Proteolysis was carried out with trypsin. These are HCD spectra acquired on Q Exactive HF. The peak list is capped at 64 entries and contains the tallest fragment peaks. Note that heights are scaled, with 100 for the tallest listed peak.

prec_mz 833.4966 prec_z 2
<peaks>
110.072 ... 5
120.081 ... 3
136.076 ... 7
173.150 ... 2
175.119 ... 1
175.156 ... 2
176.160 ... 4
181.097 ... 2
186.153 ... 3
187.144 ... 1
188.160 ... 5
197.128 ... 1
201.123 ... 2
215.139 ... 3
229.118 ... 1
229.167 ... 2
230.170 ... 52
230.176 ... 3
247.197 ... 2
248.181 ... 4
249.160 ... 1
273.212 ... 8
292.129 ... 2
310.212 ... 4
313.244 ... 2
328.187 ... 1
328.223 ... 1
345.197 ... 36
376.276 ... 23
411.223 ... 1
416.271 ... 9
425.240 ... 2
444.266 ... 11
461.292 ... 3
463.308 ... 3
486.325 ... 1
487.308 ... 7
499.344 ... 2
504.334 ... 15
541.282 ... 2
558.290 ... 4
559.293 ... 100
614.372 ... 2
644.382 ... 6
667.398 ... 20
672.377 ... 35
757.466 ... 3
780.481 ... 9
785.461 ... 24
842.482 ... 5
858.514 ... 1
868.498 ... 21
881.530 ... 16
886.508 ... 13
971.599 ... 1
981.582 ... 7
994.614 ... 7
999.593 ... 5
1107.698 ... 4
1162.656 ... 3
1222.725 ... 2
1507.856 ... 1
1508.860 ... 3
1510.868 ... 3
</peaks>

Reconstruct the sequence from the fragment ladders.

A neutral mass of 1664.979 Da follows from the precursor at m/z 833.4966 with charge 2+.

Stepping through the y ions from the C-terminus, beginning from water plus a proton (19.018):
y1 376.276: +357.258 = K(+229.16)
y2 504.334: +128.058 = Q
y3 667.398: +163.064 = Y
y4 780.481: +113.083 = L/I
y5 881.530: +101.049 = T
y6 994.614: +113.084 = L/I
y7 1107.698: +113.084 = L/I
y8 1222.725: +115.027 = D
Whole peptide (MH+) minus the last y ion: 443.26 = a gap (could be D + V, after taking off the terminal +229.16, in either order)

Here is the b series, read from the N-terminus and starting from a proton (1.007):
b1 345.197: +344.190 = D with the terminal +229.16
b2 444.266: +99.069 = V
b3 559.293: +115.027 = D
b4 672.377: +113.084 = L/I
b5 785.461: +113.084 = L/I
b6 886.508: +101.047 = T
b7 999.593: +113.085 = L/I
b8 1162.656: +163.063 = Y
Last b ion to MH+ minus water: 485.32 = a gap (could be K(+229.16) + Q, in either order)

Match: [TMT6plex]-DVDIITLYQK[TMT6plex], calculated mass 1664.975 Da. The masses do not tell L from I, so that choice is not read from the ladders.

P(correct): 99%
Fragment annotation:
immonium Y: 136.076
int. IT-CO: 187.144
int. IT-H2O: 197.128
int. DI-CO: 201.123
int. IT: 215.139
int. DI: 229.118
intact tag: 230.170
int. YQ: 292.129
int. IIT-H2O: 310.212
int. VDI: 328.187
int. IIT: 328.223
b1: 345.197
y1: 376.276
a2: 416.271
b2: 444.266
y2-H2O: 486.325
y2-NH3: 487.308
y2: 504.334
b3-H2O: 541.282
b3: 559.293
a4: 644.382
y3: 667.398
b4: 672.377
a5: 757.466
y4: 780.481
b5: 785.461
a6: 858.514
b6-H2O: 868.498
y5: 881.530
b6: 886.508
a7: 971.599
b7-H2O: 981.582
y6: 994.614
b7: 999.593
y7: 1107.698
b8: 1162.656
y8: 1222.725